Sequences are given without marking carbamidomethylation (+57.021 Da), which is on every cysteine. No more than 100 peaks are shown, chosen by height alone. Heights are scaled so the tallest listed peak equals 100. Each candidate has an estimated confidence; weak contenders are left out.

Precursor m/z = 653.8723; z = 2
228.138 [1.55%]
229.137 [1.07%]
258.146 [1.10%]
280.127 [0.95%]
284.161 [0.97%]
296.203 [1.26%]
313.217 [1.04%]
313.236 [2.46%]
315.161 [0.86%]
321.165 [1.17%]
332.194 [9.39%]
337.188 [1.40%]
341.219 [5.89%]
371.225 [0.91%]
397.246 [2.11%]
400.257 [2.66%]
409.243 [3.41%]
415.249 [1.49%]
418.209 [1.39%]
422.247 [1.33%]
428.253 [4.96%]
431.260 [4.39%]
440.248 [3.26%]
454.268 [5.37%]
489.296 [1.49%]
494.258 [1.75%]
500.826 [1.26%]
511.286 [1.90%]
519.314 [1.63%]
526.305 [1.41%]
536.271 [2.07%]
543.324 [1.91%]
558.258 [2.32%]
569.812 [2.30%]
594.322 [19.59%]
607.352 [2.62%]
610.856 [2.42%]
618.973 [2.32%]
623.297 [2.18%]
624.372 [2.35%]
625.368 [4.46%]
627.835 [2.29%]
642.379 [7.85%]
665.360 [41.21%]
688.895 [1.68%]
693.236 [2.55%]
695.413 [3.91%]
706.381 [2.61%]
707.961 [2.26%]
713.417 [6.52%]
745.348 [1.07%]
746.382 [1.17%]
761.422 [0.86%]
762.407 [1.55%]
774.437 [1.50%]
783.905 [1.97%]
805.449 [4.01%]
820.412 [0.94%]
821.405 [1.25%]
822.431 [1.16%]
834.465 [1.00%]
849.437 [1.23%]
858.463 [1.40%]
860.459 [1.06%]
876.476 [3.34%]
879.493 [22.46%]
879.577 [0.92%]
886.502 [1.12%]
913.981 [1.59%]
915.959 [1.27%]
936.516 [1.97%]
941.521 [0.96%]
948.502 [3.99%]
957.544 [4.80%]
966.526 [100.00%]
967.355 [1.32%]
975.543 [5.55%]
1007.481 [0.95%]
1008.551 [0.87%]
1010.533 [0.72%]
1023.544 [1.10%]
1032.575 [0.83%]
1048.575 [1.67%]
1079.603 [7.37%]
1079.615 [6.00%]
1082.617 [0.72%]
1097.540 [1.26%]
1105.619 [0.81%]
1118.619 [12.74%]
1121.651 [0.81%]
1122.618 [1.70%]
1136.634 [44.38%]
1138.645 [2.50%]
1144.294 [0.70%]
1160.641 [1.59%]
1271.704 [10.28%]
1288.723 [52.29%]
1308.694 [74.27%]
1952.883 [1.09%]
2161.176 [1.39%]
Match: GLGLSK[hydroxyisobutyryl]AYVGQK
Confidence: 90%
Modified residues: hydroxyisobutyrylation on K6 | Elemental formula: C59H99N15O18 | Precursor mass error: +0.6 ppm | Observed mass: 1305.730 Da | Stretches of unproven order: none
What each peak is:
- 228.138: b3
- 258.146: y2-NH3
- 315.161: y3-NH3
- 332.194: y3
- 341.219: b4
- 400.257: a5
- 428.253: b5
- 431.260: y4
- 440.248: y7²⁺
- 536.271: int(SK[hydroxyisobutyryl]AY)
- 594.322: y5
- 624.372: b6-H2O
- 625.368: y11²⁺
- 642.379: b6
- 665.360: y6
- 695.413: b7-H2O
- 713.417: b7
- 858.463: b8-H2O
- 876.476: b8
- 879.493: y7
- 948.502: y8-H2O
- 957.544: b9-H2O
- 966.526: y8
- 975.543: b9
- 1032.575: b10
- 1079.615: y9
- 1118.619: y10-H2O
- 1136.634: y10
- 1160.641: b11

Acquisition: Sample source (organism): Mus musculus. Conditions of this sample: material: kidney. Proteins were digested with trypsin. The data come from timsTOF Pro. The peak lists were processed by MaxQuant, which moves fragments of known charge to their 1+ m/z.